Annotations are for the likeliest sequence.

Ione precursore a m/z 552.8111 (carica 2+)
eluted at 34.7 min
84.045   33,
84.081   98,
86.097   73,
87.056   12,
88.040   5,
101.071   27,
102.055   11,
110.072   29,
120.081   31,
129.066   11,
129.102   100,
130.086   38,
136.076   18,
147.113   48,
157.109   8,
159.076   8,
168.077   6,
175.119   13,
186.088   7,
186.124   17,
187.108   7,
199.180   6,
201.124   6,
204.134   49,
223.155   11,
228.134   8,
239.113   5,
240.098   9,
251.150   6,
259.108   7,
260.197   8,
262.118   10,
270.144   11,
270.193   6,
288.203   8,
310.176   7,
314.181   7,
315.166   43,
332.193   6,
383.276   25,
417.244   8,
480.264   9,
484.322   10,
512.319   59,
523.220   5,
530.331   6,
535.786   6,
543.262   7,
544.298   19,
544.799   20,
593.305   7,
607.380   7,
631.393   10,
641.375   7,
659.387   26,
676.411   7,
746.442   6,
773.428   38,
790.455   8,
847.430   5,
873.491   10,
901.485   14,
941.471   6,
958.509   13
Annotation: 84.045 is immonium E-H2O; 84.081 is immonium K-NH3; 86.097 is immonium L/I; 87.056 is immonium N; 101.071 is immonium Q; 102.055 is immonium E; 120.081 is immonium F; 129.102 is y1-H2O; 130.086 is y1-NH3; 147.113 is y1; 186.088 is internal-QG; 186.124 is y2-H2O; 187.108 is y2-NH3; 204.134 is y2; 262.118 is internal-FN; 270.193 is b2; 314.181 is y3-H2O; 315.166 is y3-NH3; 332.193 is y3; 383.276 is b3; 484.322 is a4; 512.319 is b4; 544.298 is precursor-NH3²⁺; 544.799 is precursor-NH3²⁺ M+1; 593.305 is y5; 631.393 is a5; 641.375 is b5-H2O; 659.387 is b5; 773.428 is b6; 873.491 is a7; 901.485 is b7; 958.509 is b8
First choice: RLLEFNQGK [99%]
Monoisotopic mass: 1103.6087 Da | Precursor error: -1.0 ppm | Share of listed intensity explained: 77% | Bond coverage: 7 of 8 | Precursor neutral mass: 1103.608 Da

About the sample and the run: Organism: Dicentrarchus labrax. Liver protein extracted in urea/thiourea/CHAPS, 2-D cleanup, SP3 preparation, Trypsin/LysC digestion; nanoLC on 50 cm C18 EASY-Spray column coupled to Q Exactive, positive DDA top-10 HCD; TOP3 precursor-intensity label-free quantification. Conditions of this sample: material: liver; time: 85 days of feeding. Protease for the digest: trypsin. MS instrument: Q Exactive.